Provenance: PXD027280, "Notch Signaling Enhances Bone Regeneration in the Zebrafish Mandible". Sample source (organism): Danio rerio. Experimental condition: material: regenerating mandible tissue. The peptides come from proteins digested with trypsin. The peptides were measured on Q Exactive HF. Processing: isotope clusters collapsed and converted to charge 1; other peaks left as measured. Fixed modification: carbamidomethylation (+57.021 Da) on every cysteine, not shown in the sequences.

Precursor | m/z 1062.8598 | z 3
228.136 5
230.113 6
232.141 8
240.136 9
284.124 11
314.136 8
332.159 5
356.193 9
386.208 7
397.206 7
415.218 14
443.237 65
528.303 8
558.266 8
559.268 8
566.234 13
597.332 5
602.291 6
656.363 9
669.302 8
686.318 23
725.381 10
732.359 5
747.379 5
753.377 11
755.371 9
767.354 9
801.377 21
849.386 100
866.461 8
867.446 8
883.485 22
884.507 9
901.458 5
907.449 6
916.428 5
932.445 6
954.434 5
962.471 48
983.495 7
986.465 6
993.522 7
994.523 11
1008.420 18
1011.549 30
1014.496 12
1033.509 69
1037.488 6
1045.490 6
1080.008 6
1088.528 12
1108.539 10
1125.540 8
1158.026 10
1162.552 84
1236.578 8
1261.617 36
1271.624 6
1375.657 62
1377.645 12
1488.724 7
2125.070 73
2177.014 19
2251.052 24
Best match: N(deam)SVILQNLQPDTPYNINVEAIYQDGPGGR
How sure: high
Runners-up: none
Modifications: deamidation on N1
Chemical formula: C139H216N38O48
Precursor error: -1.7 ppm
Matched intensity: 64%
Bonds covered: 15 of 28
From protein: Collagen alpha-1(XII) chain (col12a1a, A0AB32TBL0)
Location: 2077-2105
Species: Danio rerio
Neutral mass: 3185.558 Da
Order not fixed by the main ion series: N1-I4, N7-L8, P10-I16, G25-G27, G28-R29
Annotation: 232.141 y2, 443.237 y5, 558.266 y6, 686.318 y7, 849.386 y8, 962.471 y9, 1033.509 y10, 1162.552 y11, 1261.617 y12, 1375.657 y13, 1088.528 y20++, 415.218 b4, 528.303 b5, 656.363 b6, 883.485 b8, 1011.549 b9, 669.302 y7-NH3, 1080.008 y20-NH3++, 284.124 b3-H2O, 397.206 b4-H2O, 753.377 b7-NH3, 866.461 b8-NH3, 994.523 b9-NH3, 228.136 int(NL), 314.136 int(PDT), 356.193 int(LQN), 602.291 int(PYNIN)